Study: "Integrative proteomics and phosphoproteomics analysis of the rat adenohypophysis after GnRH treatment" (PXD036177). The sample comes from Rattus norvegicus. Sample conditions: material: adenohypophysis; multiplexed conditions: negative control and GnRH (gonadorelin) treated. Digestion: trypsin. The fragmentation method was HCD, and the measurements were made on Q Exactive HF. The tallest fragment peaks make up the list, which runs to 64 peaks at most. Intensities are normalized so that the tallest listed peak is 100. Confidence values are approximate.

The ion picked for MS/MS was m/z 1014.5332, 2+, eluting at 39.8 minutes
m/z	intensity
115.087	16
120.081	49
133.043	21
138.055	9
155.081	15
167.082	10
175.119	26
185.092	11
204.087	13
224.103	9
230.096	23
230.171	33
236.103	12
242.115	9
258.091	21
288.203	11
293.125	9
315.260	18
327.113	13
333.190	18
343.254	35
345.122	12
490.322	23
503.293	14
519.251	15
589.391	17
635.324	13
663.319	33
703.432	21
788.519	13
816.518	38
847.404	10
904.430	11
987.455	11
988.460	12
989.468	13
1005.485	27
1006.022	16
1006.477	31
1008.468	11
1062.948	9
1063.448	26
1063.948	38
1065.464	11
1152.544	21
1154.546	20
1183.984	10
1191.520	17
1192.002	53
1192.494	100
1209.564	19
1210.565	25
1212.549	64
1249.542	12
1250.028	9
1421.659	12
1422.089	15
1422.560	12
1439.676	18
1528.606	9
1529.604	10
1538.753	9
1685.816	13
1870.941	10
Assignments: 175.12 y1 +R, 288.20 y2 +L, 1212.55 y10, 663.32 y11++ +I, 1439.68 y13 +GG, 1538.75 y14 +V, 1685.82 y15 +F, 343.25 b1 +[TMT6plex]-I, 490.32 b2 +F, 589.39 b3 +V, 703.43 b5 +GG, 816.52 b6 +I, 1421.66 y13-H2O, 315.26 a1, 788.52 a6, 1006.02 p-NH3++, 120.08 Imm-F, 133.04 Imm-C(cam), 230.17 cleaved tag
Proposed sequence: [TMT6plex]-IFVGGIPHNC[Carbamidomethyl]GETELR
Assignment confidence: strong
Modifications: a TMT 6/10/11-plex tag on the N-terminus and carbamidomethylation on C10
Elemental formula: C86[13C]4H143N24[15N]O26S
Calculated mass: 2027.0461 Da
Precursor error: +2.8 ppm
Matched intensity: 37%
Protein match: DAZ associated protein 1 (Dazap1, A0A8I6ANV1)
Location: 145-160
Protein's organism: Rattus norvegicus